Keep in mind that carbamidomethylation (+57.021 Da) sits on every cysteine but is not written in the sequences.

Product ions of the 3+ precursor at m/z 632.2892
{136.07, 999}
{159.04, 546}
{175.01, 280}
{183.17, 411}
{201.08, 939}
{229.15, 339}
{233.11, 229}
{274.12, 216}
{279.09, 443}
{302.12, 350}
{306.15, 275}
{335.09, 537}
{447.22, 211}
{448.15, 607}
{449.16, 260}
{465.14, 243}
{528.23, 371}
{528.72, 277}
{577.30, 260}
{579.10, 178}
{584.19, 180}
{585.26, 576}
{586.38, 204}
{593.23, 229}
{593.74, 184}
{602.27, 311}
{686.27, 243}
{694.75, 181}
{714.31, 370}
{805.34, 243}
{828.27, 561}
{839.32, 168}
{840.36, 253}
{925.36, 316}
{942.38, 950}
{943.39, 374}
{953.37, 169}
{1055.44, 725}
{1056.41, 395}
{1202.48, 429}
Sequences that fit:
1. EVYDWFLNNEHICR, 99%
Mods: only the fixed ones | Formula: C85H119N23O25S | Calculated mass: 1893.8468 Da | Precursor error: -0.6 ppm | Share of listed intensity explained: 70% | Bond coverage: 11 of 13 | From protein: DUF262 domain-containing protein (Tery_0598, Q118N2) | Organism: Trichodesmium erythraeum | Observed mass: 1893.846 Da | Stretches of unproven order: E1-V2, Y3-D4
Ions assigned: 136.07 imm Y; 942.38 y7; 201.08 a2; 1055.44 y8; 448.15 y3; 585.26 y4; 828.27 y6; 159.04 imm W; 335.09 y2; 1202.48 y9; 1056.41 y8 iso1; 943.39 y7 iso1; 528.23 y8²⁺; 714.31 y5; 229.15 b2; 602.27 y9²⁺; 175.01 y1; 840.36 b6; 686.27 y10-NH3²⁺ or y10-H2O²⁺; 593.23 y9-NH3²⁺ or y9-H2O²⁺; 586.38 y4 iso1; 694.75 y10²⁺; 953.37 b7

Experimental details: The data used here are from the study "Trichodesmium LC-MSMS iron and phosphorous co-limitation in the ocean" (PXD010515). This sample is of Trichodesmium erythraeum IMS101 origin. Sample conditions: strain: IMS101. Cleavage enzyme: trypsin. The mass spectrometer was Orbitrap Fusion. Fragment m/z values are accurate only to about 0.5.